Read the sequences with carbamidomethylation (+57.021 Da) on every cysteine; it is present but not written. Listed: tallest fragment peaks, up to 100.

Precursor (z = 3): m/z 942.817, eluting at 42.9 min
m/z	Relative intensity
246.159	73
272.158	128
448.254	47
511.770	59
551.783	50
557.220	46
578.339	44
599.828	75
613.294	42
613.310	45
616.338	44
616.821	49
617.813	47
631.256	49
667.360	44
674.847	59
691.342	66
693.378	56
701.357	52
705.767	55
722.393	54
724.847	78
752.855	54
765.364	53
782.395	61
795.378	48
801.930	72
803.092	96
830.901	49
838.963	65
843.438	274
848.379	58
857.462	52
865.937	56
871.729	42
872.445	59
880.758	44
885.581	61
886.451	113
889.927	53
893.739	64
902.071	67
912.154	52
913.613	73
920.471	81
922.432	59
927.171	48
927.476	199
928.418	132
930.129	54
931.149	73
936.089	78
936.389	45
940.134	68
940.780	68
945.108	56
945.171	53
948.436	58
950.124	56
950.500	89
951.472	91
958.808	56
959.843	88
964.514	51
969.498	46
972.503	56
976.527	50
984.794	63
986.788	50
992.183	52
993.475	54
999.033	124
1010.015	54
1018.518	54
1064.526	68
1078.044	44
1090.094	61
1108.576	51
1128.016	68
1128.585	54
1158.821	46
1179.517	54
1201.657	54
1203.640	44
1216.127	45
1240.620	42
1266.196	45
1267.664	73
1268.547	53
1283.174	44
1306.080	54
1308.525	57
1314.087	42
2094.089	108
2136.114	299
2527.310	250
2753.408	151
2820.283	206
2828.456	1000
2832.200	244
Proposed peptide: AVEPFFTTKPPGEGTGLGLSQVYGFAR [90%]
Modified residues: none; Monoisotopic mass: 2825.4388 Da; Backbone bonds with an ion: 6 of 26; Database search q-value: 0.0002; Taxon: Caulobacter vibrioides; Neutral mass: 2825.429 Da
Fragment assignments:
246.159 → y2
272.158 → a3
511.770 → y9-H2O^2
613.310 → y5
691.342 → b6
701.357 → b13^2
927.476 → y8
950.500 → b19^2
2136.114 → y21
2527.310 → y24

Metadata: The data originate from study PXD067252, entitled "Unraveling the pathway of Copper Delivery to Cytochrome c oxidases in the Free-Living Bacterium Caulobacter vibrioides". Sampled organism(s): Caulobacter vibrioides NA1000. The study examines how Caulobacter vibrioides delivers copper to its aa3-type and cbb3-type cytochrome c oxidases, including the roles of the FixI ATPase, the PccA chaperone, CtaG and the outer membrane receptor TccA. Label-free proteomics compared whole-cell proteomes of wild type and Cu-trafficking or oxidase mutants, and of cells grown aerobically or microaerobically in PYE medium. Sample details: strain: NA1000; material: whole cells. The proteins underwent trypsin digestion. Instrument = timsTOF Pro.